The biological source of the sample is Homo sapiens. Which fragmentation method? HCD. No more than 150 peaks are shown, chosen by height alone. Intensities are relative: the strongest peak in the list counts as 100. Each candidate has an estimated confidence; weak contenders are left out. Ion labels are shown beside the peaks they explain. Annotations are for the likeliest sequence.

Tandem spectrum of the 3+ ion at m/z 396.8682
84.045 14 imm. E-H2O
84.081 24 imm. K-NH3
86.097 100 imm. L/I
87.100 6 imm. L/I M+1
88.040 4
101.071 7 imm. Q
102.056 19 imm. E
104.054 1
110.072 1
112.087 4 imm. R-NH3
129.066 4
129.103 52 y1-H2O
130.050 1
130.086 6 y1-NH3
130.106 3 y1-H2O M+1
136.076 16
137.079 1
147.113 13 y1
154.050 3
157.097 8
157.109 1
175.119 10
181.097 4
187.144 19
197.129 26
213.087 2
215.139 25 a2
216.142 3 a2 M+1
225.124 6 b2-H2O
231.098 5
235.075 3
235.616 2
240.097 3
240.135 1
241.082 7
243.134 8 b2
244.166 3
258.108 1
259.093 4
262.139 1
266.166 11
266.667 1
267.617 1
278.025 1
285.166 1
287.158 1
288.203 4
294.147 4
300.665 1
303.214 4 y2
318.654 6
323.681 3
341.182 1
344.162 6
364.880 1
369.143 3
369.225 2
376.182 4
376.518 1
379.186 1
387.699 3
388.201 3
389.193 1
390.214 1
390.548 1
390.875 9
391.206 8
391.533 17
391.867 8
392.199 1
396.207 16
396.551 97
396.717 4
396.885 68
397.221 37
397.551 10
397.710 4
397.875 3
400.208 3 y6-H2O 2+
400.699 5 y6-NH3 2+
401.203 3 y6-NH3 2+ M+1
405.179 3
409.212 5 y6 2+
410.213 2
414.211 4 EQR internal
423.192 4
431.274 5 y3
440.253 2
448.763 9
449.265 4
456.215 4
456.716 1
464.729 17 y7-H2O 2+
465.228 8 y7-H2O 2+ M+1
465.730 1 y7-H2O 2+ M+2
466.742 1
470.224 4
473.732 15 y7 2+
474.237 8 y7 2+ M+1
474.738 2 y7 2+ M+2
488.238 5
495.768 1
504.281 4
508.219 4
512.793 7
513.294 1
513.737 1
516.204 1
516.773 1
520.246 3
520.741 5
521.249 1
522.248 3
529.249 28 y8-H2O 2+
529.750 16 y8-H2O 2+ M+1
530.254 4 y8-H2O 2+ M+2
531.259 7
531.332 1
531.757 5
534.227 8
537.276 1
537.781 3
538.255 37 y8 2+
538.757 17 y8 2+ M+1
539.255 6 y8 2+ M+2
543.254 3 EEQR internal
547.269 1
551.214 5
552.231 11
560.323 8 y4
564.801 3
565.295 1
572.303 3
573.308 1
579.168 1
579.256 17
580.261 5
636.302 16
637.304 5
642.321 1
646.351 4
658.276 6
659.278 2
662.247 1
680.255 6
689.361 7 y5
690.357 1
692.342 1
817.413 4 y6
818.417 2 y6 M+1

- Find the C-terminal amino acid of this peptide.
  Lysine (K)

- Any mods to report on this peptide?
  No.

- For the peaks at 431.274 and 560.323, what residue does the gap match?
  Gap: 129.049 | Match: glutamate (E) | Residue mass: 129.043

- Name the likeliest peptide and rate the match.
    IEEQEEQRK: high

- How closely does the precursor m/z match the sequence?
  The computed m/z is 396.8667; the error is therefore +3.8 ppm.